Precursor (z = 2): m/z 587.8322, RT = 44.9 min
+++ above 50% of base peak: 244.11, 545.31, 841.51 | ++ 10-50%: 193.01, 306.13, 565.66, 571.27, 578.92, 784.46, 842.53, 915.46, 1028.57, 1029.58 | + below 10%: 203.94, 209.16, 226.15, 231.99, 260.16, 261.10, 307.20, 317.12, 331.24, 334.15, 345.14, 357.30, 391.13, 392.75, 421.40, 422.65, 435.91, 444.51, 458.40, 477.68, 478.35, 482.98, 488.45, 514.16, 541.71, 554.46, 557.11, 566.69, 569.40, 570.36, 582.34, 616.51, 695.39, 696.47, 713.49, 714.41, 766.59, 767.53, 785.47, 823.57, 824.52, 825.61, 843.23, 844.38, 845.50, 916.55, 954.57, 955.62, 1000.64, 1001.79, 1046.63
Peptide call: (+57.02)-YLGPAREAIK
Confidence in the match: 75%
Precursor neutral mass: 1173.650 Da
Ion assignments: 841.51 (y8) | 306.13 (a2) | 842.53 (y8 13C) | 1028.57 (b9) | 784.46 (y7) | 193.01 (a1) | 915.46 (b8) | 578.92 (precursor-H2O²⁺) | 1029.58 (b9 13C) | 458.40 (b8²⁺) | 334.15 (b2) | 421.40 (y8²⁺) | 785.47 (y7 13C) | 844.38 (b7) | 823.57 (y8-H2O) | 916.55 (b8 13C) | 954.57 (y9) | 391.13 (b3) | 845.50 (b7 13C) | 331.24 (y3) | 955.62 (y9 13C) | 392.75 (y7²⁺) | 616.51 (y5) | 260.16 (y2)

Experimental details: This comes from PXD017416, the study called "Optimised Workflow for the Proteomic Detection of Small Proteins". The sample was taken from Bacillus subtilis subsp. subtilis str. 168. Experimental condition: strain: 168 trp+; material: cells; extract: Lys-C digest; method: LTQ Orbitrap Elite, CID. How were the ions fragmented? By CID. Fragment masses are of low resolution, good to about 0.5 m/z.